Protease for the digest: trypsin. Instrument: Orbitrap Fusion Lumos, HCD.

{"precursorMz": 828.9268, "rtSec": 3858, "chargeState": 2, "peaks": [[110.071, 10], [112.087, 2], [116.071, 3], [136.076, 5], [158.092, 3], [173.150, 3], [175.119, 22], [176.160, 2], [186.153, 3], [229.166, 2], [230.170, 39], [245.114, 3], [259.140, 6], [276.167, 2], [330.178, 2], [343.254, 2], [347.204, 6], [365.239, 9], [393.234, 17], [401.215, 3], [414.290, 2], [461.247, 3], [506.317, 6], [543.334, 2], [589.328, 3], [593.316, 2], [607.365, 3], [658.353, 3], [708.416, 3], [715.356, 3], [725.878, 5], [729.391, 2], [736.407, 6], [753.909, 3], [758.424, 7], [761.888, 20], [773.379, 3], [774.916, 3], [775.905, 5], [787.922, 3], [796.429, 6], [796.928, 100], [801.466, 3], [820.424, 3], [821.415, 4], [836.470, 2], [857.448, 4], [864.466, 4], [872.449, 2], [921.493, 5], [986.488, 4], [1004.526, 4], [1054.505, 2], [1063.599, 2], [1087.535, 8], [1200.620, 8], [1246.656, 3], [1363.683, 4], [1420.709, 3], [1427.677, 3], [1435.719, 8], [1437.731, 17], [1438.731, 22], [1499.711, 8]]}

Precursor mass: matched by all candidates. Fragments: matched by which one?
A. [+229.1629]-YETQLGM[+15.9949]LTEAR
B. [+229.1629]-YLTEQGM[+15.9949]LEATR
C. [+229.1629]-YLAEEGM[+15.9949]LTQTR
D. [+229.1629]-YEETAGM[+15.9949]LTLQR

B: [+229.1629]-YLTEQGM[+15.9949]LEATR. The b and y ion matches total 5 for A, 10 for B, 4 for C and 2 for D.

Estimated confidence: 99%
Peak labels: 796.928 (precursor-CH4SO²⁺) | 230.170 (intact tag) | 175.119 (y1) | 393.234 (b1) | 365.239 (a1) | 1200.620 (y11-CH4SO) | 1087.535 (y10-CH4SO) | 506.317 (b2) | 259.140 (y2-NH3) | 347.204 (y3) | 736.407 (b4) | 136.076 (Imm-Y) | 921.493 (b6) | 857.448 (y8-CH4SO) | 1363.683 (b10-H2O) | 1004.526 (b7-CH4SO) | 864.466 (b5) | 986.488 (y9-CH4SO) | 589.328 (y5) | 158.092 (y1-NH3) | 607.365 (b3) | 708.416 (a4) | 1246.656 (b9-CH4SO) | 330.178 (y3-NH3) | 276.167 (y2) | 729.391 (y7-CH4SO) | 836.470 (a5) | 112.087 (Imm-R-NH3)